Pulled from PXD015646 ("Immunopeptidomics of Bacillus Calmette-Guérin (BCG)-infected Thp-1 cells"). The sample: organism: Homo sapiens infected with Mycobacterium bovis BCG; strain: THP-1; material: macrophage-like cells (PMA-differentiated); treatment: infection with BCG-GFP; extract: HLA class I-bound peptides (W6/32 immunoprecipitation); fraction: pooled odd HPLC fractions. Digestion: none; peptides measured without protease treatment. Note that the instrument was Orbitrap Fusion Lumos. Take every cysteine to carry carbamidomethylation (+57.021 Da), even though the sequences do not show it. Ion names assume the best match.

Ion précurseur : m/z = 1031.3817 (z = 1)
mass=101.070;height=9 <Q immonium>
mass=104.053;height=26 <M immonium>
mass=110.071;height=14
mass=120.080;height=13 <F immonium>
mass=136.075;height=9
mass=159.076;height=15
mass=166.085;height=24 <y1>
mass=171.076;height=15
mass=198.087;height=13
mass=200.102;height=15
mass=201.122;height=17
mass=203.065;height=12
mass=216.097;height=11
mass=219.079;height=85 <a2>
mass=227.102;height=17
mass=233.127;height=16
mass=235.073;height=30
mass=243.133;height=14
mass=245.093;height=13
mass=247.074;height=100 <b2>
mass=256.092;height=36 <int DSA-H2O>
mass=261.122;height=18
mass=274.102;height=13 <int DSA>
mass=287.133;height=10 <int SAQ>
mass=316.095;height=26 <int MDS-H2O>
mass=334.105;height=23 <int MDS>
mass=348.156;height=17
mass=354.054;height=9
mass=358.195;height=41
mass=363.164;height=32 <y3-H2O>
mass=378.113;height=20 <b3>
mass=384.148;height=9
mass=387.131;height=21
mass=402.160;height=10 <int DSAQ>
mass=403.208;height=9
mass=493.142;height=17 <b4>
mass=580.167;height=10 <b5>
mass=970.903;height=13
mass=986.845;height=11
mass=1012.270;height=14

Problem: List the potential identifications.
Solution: DMMDSAQSF
Match confidence: almost certain, 99%

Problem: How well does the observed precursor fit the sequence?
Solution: Taking 1031.3809 as the calculated m/z, the error equals +0.8 ppm.

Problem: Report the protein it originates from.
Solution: Transmembrane protein 59 (TMEM59, Q9BXS4, Homo sapiens), residues 153 to 161.

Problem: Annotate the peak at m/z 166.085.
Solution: m/z 166.085 = y1; the last residue (F), charge 1+.